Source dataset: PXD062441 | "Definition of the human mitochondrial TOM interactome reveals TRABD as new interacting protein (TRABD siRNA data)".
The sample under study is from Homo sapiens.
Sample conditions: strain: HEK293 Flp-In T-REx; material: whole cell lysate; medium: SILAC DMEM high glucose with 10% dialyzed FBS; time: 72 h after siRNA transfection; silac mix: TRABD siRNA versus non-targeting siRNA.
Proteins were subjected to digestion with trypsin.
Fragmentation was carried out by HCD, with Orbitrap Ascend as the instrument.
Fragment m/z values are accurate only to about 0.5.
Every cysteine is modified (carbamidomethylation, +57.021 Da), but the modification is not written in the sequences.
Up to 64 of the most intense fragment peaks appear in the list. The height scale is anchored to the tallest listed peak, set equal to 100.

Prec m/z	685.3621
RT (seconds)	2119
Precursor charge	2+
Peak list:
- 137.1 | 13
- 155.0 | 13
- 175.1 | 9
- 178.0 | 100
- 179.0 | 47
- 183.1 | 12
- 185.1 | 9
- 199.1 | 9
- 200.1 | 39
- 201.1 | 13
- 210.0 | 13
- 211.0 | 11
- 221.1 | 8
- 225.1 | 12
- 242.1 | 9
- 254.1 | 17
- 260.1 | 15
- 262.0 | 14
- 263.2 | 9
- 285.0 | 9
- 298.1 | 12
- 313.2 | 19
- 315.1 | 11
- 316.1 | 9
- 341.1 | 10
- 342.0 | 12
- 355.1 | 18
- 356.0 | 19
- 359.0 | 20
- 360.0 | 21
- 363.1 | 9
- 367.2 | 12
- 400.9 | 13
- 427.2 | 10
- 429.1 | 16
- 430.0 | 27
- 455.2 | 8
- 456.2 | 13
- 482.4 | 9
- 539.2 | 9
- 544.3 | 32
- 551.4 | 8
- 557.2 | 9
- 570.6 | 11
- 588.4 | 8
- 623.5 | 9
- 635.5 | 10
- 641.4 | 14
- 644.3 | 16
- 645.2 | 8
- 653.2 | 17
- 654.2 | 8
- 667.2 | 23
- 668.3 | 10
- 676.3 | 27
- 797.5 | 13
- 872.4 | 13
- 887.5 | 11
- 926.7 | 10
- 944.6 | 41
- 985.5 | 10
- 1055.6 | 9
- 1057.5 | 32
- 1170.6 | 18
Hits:
  AQILGGANTPYEK[+8.0142] | high
Precursor error: -2.4 ppm | Intensity explained: 26% | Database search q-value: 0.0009 | Protein: Ubiquitin-conjugating enzyme E2 T (UBE2T, Q9NPD8) | Taxon: Homo sapiens | Precursor neutral mass: 1368.710 Da | Residues the ladder does not order: A1-Q2, G6-T9, P10-E12
Peak identities: y1-H2O+ at 137.1; y1+ at 155.0; b2-NH3+ at 183.1; b2+ at 200.1; b3+ at 313.2; a5+ at 455.2; y4+ at 544.3; p-H2O++ at 676.3; y8+ at 887.5; y9+ at 944.6; y10+ at 1057.5; y11+ at 1170.6